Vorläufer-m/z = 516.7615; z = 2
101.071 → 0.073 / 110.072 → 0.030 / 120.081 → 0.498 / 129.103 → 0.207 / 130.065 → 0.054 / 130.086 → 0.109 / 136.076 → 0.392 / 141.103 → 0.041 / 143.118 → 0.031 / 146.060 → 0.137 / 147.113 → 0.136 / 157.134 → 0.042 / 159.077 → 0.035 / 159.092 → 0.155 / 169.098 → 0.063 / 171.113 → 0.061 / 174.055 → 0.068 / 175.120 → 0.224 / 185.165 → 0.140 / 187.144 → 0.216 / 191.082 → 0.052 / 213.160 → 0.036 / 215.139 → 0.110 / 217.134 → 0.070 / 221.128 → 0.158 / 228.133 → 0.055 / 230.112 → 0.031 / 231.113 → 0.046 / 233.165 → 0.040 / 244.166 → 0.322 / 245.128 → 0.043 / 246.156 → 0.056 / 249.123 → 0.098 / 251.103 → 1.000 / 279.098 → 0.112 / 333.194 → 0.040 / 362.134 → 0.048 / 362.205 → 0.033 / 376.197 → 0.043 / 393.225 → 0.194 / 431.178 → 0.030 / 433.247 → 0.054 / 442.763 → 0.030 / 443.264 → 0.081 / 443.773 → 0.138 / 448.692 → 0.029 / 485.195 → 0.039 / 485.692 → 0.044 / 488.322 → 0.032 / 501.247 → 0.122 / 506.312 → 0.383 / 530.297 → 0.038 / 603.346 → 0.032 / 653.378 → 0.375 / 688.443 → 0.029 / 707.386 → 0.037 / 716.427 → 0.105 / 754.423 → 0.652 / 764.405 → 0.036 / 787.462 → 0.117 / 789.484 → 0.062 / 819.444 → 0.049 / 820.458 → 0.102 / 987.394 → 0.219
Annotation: y1 +R 175.120, y2 +A 246.156, y3 +F 393.225, y4 +L 506.312, y5 +F 653.378, y6 +T 754.423, b2 +DY 279.098, y3-NH3 376.197, b3-H2O 362.134, a2 251.103, int(TF-CO) 221.128, int(TF-H2O) 231.113, int(TF) 249.123, F immonium 120.081, Y immonium 136.076
Likeliest peptide: DYTFLFAR
Estimated probability: 0.99
Runners-up: none
Modified residues: none | Precursor mass error: +0.8 ppm | Backbone bonds with an ion: 6 of 7 | Source protein: Uncharacterized protein (Tb11.01.2550, Q383K1) | Protein positions: 159-166 | Species: Trypanosoma brucei | Measured neutral mass: 1031.508 Da

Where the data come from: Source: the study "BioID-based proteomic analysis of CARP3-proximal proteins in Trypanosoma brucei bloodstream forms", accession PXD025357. Species sampled: Trypanosoma brucei. Sample conditions: material: cells; time: bloodstream form. Digested with trypsin. The mass spectrometer was Q Exactive. Peaks come from MaxQuant's processed lists, in which most multiply charged fragments are given as 1+.